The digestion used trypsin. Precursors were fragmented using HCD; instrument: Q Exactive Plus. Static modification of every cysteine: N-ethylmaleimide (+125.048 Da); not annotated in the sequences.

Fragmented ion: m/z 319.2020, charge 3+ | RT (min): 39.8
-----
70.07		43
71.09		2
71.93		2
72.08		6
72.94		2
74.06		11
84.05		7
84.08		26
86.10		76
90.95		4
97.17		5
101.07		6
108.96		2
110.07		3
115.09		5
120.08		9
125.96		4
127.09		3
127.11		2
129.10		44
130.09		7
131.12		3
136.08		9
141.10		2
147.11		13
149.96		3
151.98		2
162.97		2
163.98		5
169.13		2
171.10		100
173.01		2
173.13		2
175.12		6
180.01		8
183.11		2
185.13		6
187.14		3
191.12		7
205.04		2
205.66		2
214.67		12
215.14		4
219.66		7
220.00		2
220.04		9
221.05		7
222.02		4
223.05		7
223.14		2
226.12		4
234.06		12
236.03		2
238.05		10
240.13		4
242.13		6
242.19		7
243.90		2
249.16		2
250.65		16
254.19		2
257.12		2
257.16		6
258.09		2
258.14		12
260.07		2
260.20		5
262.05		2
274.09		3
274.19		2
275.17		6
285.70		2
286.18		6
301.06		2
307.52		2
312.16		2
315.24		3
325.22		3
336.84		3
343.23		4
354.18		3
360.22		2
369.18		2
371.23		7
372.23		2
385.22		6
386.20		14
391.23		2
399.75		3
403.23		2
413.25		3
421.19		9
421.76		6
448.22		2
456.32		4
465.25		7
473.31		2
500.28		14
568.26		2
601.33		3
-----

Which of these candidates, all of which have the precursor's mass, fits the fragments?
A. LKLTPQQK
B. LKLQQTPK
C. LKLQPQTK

A (LKLTPQQK). Matched b and y fragment ions: 10 for A, 5 for B and 5 for C.

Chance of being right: 99%
Fragment annotation: 70.07: imm P | 74.06: y1++ | 84.05: imm Q-NH3 | 84.08: imm K-NH3 | 86.10: imm L/I | 101.07: imm Q | 129.10: y1-H2O | 130.09: y1-NH3 | 147.11: y1 | 169.13: b3-H2O++ | 219.66: b4-H2O++ | 242.13: y4-NH3++ | 242.19: b2 | 250.65: y4++ | 257.16: y2-H2O | 258.14: y2-NH3 | 275.17: y2 | 325.22: int(KLT-H2O) | 343.23: int(KLT) | 354.18: int(PQQ) | 385.22: y3-H2O | 386.20: y3-NH3 | 403.23: y3 | 413.25: y7-NH3++ | 421.76: y7++ | 456.32: b4 | 500.28: y4 | 601.33: y5